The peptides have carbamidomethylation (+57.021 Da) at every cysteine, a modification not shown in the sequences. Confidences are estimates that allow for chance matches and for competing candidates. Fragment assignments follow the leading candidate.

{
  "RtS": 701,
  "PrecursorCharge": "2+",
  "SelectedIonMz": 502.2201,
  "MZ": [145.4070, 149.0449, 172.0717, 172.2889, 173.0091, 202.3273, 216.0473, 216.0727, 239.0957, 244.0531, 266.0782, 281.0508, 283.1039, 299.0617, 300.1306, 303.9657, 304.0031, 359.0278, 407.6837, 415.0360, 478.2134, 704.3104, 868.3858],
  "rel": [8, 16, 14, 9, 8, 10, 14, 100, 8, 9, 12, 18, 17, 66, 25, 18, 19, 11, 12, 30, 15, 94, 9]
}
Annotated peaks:
- 478.2134: y4
- 704.3104: y6
- 172.0717: b2
- 300.1306: b3
- 407.6837: y7-H2O++
- 283.1039: b3-NH3
Candidates: {"NGQPESEDK": "high"}
Modifications: none
Chemical formula: C39H62N12O19
Theoretical neutral mass: 1002.4254 Da
Precursor mass error: +0.2 ppm
Bond coverage: 3 of 8
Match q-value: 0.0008
Measured neutral mass: 1002.426 Da
Stretches of unproven order: N1-G2, P4-E5, S6-K9

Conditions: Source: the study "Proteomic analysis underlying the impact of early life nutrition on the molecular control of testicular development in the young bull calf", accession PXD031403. The sample under study is from Bos taurus. Recorded for this sample: material: testes parenchyma. Protease used: trypsin. MS/MS on Q Exactive, fragmentation by HCD.